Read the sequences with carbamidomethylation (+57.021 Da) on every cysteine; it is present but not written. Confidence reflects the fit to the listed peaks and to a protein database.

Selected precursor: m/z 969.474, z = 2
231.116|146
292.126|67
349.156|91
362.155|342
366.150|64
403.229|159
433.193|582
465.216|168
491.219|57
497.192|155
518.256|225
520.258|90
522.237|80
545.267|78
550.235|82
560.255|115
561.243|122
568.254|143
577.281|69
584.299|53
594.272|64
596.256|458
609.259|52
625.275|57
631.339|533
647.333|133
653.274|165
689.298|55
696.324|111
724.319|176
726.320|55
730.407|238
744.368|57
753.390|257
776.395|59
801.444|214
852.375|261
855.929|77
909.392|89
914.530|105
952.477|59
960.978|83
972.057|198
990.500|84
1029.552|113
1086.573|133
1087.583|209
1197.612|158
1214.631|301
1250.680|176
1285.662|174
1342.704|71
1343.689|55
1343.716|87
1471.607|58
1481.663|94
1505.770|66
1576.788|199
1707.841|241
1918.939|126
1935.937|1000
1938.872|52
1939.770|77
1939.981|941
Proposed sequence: MVMAYGAQGDLAVLDLDR
Reliability: very high, 99%
Mods: none; Theoretical neutral mass: 1936.9387 Da; Backbone bonds with an ion: 14 of 17; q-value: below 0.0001; Protein: Alpha2 macroglobulin domain-containing extracellular protein (CCNA_03686, A0A0H3CDR9); Location: 406-423; Protein's organism: Caulobacter vibrioides
Peak labels: 231.116 b2, 292.126 internal-AYG, 362.155 b3, 366.150 internal-MAY, 403.229 y3, 433.193 b4, 465.216 internal-VMAY, 518.256 y4, 596.256 b5, 631.339 y5, 653.274 b6, 696.324 a7, 724.319 b7, 730.407 y6, 744.368 y14-H2O(2+), 753.390 y14(2+), 801.444 y7, 852.375 b8, 909.392 b9, 914.530 y8, 1029.552 y9, 1086.573 y10, 1197.612 y11-NH3, 1214.631 y11, 1285.662 y12, 1342.704 y13, 1343.716 y13+i, 1505.770 y14, 1576.788 y15, 1707.841 y16

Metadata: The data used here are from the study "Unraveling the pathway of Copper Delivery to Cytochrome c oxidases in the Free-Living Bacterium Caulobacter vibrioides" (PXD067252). Sampled organism(s): Caulobacter vibrioides NA1000. The sample: strain: NA1000; material: whole cells. Proteolysis was carried out with trypsin. For these measurements the instrument was timsTOF Pro.